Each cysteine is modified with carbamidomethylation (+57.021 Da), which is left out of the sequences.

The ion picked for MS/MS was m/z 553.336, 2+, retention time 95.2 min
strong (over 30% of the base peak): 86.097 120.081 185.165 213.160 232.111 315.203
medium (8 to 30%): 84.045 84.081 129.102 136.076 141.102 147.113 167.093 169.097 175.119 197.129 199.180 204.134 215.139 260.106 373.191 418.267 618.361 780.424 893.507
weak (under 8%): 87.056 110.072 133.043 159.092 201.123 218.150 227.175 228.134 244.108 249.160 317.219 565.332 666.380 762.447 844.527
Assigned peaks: y1 +K = 147.11 | y2 +G = 204.13 | y3 +I = 317.22 | y4 +T = 418.27 | y5 +F = 565.33 | y6 +T = 666.38 | y7 +N = 780.42 | y8 +I = 893.51 | b2 +VL = 213.16 | y1-H2O = 129.10 | a2 = 185.17 | int TI-H2O = 197.13 | int LI-CO = 199.18 | int TI = 215.14 | int LI = 227.18 | int IN = 228.13 | immonium K-NH3 = 84.08 | immonium L/I = 86.10 | immonium N = 87.06 | immonium F = 120.08
Possible peptides:
1. VLINTFTIGK, probability 99%
Mods: none
Matched intensity: 60%
From protein: Fatty acid-binding protein, liver (LOC127376399, A0A8P4KIZ9)
Observed mass: 1104.657 Da
Order not fixed by the main ion series: V1-L2

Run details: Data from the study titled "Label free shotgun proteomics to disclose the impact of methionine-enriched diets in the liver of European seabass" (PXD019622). The sample originates from Dicentrarchus labrax. The sample: material: liver; time: 85 days of feeding. The digesting enzyme was trypsin. Spectrometer: Q Exactive.